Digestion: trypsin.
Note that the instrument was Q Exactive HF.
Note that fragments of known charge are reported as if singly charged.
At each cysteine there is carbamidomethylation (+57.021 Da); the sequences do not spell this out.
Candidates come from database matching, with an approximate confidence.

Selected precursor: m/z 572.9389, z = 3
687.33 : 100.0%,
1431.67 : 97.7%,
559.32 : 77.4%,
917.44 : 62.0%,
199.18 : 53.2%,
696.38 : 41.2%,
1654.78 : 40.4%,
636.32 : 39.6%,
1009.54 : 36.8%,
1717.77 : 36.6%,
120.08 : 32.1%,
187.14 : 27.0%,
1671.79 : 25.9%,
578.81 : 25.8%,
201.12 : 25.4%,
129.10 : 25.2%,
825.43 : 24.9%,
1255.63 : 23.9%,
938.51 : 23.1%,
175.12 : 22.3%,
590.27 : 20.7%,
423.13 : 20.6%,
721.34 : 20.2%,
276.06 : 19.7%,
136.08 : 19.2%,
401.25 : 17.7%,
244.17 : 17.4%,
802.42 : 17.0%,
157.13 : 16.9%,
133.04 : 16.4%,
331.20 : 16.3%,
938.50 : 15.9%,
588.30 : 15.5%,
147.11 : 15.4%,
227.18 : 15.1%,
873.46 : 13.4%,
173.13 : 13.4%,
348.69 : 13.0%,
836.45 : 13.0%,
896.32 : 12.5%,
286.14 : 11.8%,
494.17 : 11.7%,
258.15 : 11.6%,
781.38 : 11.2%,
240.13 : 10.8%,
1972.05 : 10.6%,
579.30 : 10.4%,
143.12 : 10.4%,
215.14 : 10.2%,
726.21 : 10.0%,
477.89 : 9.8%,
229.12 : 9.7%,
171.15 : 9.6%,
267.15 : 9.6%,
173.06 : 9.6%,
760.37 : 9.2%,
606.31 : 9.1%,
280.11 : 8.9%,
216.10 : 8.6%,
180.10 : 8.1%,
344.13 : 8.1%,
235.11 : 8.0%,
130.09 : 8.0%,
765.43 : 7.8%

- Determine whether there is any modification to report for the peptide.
  Modifications to report: none.

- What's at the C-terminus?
  Arginine (R).

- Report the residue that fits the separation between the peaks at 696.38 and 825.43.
  The interval measures 129.05 and matches glutamate (E), residue mass 129.04.

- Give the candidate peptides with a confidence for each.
  - DGICDFALEHPSISR | secure

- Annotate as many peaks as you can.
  {"120.08": "immonium F", "133.04": "immonium C(cam)", "173.06": "b2", "175.12": "y1", "258.15": "a3", "286.14": "b3", "348.69": "y6²⁺", "423.13": "int(CDF)", "477.89": "y12³⁺", "494.17": "int(CDFA)", "559.32": "y5", "578.81": "y10²⁺", "636.32": "y11²⁺", "696.38": "y6", "825.43": "y7", "938.51": "y8", "1009.54": "y9", "1431.67": "y12"}